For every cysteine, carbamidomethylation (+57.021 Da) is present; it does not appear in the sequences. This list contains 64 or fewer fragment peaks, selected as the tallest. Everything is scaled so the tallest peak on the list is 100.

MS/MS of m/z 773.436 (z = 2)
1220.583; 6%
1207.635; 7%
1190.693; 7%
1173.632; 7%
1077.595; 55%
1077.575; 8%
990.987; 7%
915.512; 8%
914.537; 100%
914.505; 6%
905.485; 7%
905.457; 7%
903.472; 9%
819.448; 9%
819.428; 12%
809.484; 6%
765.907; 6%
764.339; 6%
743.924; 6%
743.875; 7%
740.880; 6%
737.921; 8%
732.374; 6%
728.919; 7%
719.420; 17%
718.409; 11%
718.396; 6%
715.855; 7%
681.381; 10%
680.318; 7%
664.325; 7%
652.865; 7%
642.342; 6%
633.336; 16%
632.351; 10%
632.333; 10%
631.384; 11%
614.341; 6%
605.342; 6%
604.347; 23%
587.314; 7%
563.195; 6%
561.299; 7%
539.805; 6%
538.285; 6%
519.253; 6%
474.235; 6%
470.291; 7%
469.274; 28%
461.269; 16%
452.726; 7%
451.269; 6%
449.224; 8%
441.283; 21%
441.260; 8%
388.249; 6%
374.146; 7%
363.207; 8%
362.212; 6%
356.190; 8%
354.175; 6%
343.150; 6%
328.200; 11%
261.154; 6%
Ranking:
  ALGGGIYPVSGIVTNK, 0.99
Modified residues: none
Precursor neutral mass: 1544.857 Da
Stretches of unproven order: P8-V9, G11-I12, V13-T14, N15-K16
Peak labels:
1220.583; 6% [?]
1207.635; 7% [?]
1190.693; 7% [y(11)]
1173.632; 7% [y(11)-17]
1077.595; 55% [y(10)]
1077.575; 8% [?]
990.987; 7% [?]
915.512; 8% [?]
914.537; 100% [y(9)]
914.505; 6% [?]
905.485; 7% [?]
905.457; 7% [?]
903.472; 9% [?]
819.448; 9% [?]
819.428; 12% [?]
809.484; 6% [?]
765.907; 6% [?]
764.339; 6% [?]
743.924; 6% [?]
743.875; 7% [?]
740.880; 6% [?]
737.921; 8% [y(15)^2]
732.374; 6% [?]
728.919; 7% [y(15)-18^2]
719.420; 17% [?]
718.409; 11% [y(7)]
718.396; 6% [?]
715.855; 7% [?]
681.381; 10% [y(14)^2]
680.318; 7% [?]
664.325; 7% [?]
652.865; 7% [y(13)^2]
642.342; 6% [?]
633.336; 16% [?]
632.351; 10% [?]
632.333; 10% [b(7)]
631.384; 11% [y(6)]
614.341; 6% [b(7)-18]
605.342; 6% [?]
604.347; 23% [a(7)]
587.314; 7% [?]
563.195; 6% [?]
561.299; 7% [?]
539.805; 6% [?]
538.285; 6% [?]
519.253; 6% [?]
474.235; 6% [?]
470.291; 7% [?]
469.274; 28% [b(6)]
461.269; 16% [y(4)]
452.726; 7% [?]
451.269; 6% [b(6)-18]
449.224; 8% [?]
441.283; 21% [a(6)]
441.260; 8% [?]
388.249; 6% [?]
374.146; 7% [?]
363.207; 8% [?]
362.212; 6% [?]
356.190; 8% [b(5)]
354.175; 6% [?]
343.150; 6% [?]
328.200; 11% [a(5)]
261.154; 6% [y(2)]

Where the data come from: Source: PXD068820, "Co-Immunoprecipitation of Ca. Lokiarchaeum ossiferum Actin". Species: Candidatus Lokiarchaeum ossiferum. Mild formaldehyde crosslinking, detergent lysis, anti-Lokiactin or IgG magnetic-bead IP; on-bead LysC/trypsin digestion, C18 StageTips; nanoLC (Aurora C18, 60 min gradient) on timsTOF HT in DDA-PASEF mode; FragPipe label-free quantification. Sample conditions: material: formaldehyde-crosslinked cell lysate; treatment: anti-Lokiactin antibody pull-down; extract: immunoprecipitation, on-bead digest. Digestion enzyme: trypsin. Measurements were performed with timsTOF HT as the instrument.